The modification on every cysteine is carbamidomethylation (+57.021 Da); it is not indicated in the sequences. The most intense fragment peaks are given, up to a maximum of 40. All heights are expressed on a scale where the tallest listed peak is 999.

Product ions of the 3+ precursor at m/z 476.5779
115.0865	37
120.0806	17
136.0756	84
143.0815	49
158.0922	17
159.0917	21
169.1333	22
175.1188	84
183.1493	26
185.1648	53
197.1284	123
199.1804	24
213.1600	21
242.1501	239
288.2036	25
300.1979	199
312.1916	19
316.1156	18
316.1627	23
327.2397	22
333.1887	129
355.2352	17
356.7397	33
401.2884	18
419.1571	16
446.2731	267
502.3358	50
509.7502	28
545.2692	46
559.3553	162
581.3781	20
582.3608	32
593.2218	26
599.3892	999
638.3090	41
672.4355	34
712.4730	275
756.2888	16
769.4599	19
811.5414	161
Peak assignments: y1 +R = 175.1188, y3 +SA = 333.1887, y4 +L = 446.2731, y5 +I = 559.3553, y6 +L = 672.4355, b5 = 593.2218, b6 +Y = 756.2888, y1-NH3 = 158.0922, y3-NH3 = 316.1627, int. GEE = 316.1156, Imm-Y = 136.0756
Rank 1: YNGEEYLILSAR (99%)
Modifications: none | Chemical formula: C64H98N16O21 | Intensity explained: 24% | Backbone bonds with an ion: 6 of 11 | Protein match: Co-chaperonin GroES (groES, P9WPE5) | Organism: Mycobacterium tuberculosis
Probably co-isolated: AAVLPTLIR, charge 2, m/z 477.31; its peaks: b2 = 143.0815, b3 = 242.1501, y2 = 288.2036, b4 = 355.2352, y3 = 401.2884, y4 = 502.3358, y5 = 599.3892, y6 = 712.4730, y7 = 811.5414

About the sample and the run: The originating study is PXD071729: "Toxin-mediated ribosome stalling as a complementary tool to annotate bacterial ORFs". The sample was obtained from Mycobacterium tuberculosis H37Rv. Protein digestion was performed with trypsin. Spectra were acquired on Orbitrap Eclipse.